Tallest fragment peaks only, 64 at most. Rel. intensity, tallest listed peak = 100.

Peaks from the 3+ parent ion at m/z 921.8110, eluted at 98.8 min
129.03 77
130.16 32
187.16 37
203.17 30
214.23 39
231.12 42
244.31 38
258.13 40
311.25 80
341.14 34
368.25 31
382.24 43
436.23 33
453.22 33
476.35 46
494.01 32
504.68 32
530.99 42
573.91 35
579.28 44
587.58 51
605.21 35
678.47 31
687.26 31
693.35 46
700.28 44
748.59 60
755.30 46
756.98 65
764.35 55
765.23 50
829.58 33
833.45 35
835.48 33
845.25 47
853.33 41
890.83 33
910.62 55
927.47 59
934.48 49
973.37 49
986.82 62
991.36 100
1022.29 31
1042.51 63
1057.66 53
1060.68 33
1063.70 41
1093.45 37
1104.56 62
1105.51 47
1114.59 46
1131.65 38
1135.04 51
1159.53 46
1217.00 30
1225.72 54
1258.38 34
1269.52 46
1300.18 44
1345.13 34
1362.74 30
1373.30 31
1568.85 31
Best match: QLAYQATGNLAPVNAFIGGLAAQEAM[Oxidation]K, 0.90
Chemical formula: C122H195N33O38S
Error: +1.8 ppm
Matched intensity: 24%
Cleavages seen: 9 of 26
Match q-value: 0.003
Precursor neutral mass: 2762.411 Da
Order not shown by the fragments: Q1-G8, N9-L10, P12-A15, G19-L20, A22-K27
Assignments: 991.36 -> y10 | 756.98 -> b15²⁺ | 1042.51 -> b10-H2O | 1104.56 -> y11 | 764.35 -> y7 | 934.48 -> y9 | 1105.51 -> y11 isotope | 693.35 -> y6 | 1300.18 -> b26-H2O²⁺ | 214.23 -> a2 | 1131.65 -> b11 | 833.45 -> b8 | 1060.68 -> b10

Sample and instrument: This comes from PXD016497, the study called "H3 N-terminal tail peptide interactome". The sample analysed here came from Xenopus laevis. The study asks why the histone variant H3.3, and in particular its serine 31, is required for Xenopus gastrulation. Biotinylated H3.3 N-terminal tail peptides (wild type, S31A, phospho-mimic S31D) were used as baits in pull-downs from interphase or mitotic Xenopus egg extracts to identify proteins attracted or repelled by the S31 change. Recorded for this sample: material: egg extract; extract: biotinylated H3.3 N-terminal tail peptide pull-down, streptavidin beads. The protease here was trypsin. Peptides were fragmented with HCD and the spectra were recorded on Orbitrap Fusion. Fragment tolerance: 0.5 m/z.